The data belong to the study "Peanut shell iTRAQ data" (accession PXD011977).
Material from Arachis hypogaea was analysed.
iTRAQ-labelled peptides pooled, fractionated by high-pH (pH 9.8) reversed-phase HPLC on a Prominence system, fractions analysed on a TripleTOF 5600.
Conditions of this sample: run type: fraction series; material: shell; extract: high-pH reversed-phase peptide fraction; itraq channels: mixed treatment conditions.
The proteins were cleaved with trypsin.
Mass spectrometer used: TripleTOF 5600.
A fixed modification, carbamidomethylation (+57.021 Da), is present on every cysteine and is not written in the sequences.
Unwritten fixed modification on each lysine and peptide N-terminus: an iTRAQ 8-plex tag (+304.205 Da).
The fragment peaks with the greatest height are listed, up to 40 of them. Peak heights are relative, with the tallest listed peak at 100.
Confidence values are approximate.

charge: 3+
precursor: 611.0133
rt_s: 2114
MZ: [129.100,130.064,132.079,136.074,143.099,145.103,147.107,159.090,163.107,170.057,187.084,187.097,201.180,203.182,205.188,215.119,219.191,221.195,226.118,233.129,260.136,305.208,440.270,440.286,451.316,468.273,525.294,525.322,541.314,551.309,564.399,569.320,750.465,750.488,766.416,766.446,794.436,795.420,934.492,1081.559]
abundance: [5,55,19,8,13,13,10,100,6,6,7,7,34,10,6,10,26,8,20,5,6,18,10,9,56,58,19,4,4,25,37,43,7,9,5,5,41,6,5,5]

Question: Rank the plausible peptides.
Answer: YTPQWTWLK - 99%

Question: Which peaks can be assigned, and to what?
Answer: y1 (451.316), y2 (564.399), b1 (468.273), b2 (569.320), b4 (794.436), b6 (1081.559), b2-H2O (551.309), internal PQ (226.118), imm(Y) (136.074), imm(W) (159.090), cleaved tag (305.208)

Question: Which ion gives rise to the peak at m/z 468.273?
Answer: The ion b1 gives the peak at m/z 468.273; it corresponds to the first residue (Y), charge 1+.

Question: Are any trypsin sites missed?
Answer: None were missed.

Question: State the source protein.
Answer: Purple acid phosphatase (Ahy_A01g001269, A0A445EMV2), residues 308 to 316 (shared; other genes: 1).